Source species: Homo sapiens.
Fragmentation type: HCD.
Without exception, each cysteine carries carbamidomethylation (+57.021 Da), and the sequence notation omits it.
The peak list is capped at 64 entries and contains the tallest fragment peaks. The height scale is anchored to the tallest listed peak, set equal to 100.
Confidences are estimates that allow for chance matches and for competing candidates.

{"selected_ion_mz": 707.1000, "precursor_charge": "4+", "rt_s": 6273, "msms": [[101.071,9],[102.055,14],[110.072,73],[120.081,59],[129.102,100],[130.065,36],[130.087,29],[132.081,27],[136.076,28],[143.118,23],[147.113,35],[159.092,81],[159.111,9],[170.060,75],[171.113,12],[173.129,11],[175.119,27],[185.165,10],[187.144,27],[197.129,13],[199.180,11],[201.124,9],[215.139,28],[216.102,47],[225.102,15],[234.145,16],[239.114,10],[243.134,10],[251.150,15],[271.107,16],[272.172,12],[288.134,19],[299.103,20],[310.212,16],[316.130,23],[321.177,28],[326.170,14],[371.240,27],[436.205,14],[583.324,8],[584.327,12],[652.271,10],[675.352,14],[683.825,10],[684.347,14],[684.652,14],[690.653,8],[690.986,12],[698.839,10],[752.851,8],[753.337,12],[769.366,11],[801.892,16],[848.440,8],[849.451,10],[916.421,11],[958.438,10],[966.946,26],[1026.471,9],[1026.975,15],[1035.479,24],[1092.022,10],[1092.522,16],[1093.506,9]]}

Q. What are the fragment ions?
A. [(147.11, "y1+ +K"), (234.15, "y2+ +S"), (321.18, "y3+ +S"), (436.21, "y4+ +D"), (652.27, "y6+ +SE"), (683.83, "y12++"), (801.89, "y14++ +VH"), (916.42, "y16++ +ND"), (966.95, "y17++ +T"), (1035.48, "y18++ +H"), (690.65, "y18+++"), (1092.02, "y19++ +L"), (316.13, "b2+ +WE"), (129.10, "y1-H2O+"), (130.09, "y1-NH3+"), (958.44, "y17-NH3++"), (1026.47, "y18-H2O++"), (1026.98, "y18-NH3++"), (288.13, "a2+"), (101.07, "imm Q"), (102.06, "imm E"), (110.07, "imm H"), (159.09, "imm W"), (690.99, "y18+++ 13C"), (1092.52, "y19++ 13C")]

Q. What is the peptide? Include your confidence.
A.
* WELTILHTNDVHSRLEQTSEDSSK | 0.99